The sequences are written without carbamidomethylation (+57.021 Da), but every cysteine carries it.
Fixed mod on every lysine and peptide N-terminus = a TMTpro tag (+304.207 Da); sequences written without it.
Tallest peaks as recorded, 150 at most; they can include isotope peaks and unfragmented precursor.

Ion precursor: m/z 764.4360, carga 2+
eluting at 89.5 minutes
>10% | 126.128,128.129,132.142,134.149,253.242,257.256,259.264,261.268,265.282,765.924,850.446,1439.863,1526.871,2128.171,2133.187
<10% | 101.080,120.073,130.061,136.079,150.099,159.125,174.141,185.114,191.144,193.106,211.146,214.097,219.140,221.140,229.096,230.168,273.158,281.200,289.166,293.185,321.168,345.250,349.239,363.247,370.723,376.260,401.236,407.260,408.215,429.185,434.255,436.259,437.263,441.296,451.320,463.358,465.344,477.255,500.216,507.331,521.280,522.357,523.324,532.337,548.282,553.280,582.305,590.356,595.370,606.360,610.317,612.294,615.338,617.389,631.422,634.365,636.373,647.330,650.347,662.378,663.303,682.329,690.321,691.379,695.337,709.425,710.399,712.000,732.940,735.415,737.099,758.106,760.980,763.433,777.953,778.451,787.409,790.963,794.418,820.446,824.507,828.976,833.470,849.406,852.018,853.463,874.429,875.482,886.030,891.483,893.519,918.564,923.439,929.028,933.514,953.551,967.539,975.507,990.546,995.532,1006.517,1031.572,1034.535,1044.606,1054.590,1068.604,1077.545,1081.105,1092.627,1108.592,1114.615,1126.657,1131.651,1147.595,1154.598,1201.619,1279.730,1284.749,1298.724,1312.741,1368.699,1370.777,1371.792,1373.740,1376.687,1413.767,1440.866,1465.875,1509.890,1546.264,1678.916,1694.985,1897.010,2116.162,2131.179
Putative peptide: MSSPLADAK [90%]
Modified residues: only the fixed ones
Calculated mass: 1526.8624 Da
Precursor error: -3.2 ppm
Intensity explained: 31%
Backbone bonds with an ion: 6 of 8
Observed mass: 1526.857 Da
Order not shown by the fragments: P4-L5
What each peak is: 451.320 -> y1; 522.357 -> y2; 918.564 -> y6; 1092.627 -> y8; 436.259 -> b1; 610.317 -> b3; 820.446 -> b5; 891.483 -> b6; 1006.517 -> b7; 1077.545 -> b8; 126.128 -> reporter ion; 128.129 -> reporter ion; 132.142 -> reporter ion; 134.149 -> reporter ion; 437.263 -> b1 isotope

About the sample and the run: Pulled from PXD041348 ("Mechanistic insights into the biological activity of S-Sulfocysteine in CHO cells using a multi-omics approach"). The analysed material came from Cricetulus griseus. Sample details: run type: fraction series; strain: CHO-K1 GS; material: cells; extract: tryptic peptides, high pH reversed-phase fraction; fraction: fraction 3. Peptides were produced with trypsin as the protease. Measured on timsTOF Pro.